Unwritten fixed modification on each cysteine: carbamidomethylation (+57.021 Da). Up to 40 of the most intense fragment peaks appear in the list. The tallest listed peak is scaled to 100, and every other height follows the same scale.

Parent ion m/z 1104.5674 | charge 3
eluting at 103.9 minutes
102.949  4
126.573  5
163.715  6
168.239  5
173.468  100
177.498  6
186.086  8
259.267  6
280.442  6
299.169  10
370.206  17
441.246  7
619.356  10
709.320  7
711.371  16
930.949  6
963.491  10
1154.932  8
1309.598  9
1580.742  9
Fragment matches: {"186.086": "b2", "299.169": "b3", "370.206": "b4", "441.246": "b5", "619.356": "y5", "711.371": "b8", "963.491": "y9", "1309.598": "y12"}
Top hit: (carb)-AALAAGNVAPELVNSVIVGNVMQSSADAPYIAR (tentative)
Measured neutral mass: 3310.680 Da

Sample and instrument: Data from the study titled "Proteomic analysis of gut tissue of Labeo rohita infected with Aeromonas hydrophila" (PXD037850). Sample from Labeo rohita. Conditions of this sample: material: intestine tissue; treatment: vehicle (PBS injection); time: 48 hours post infection. Proteolysis was carried out with trypsin. Peptides were fragmented with HCD and the spectra were recorded on Orbitrap Fusion.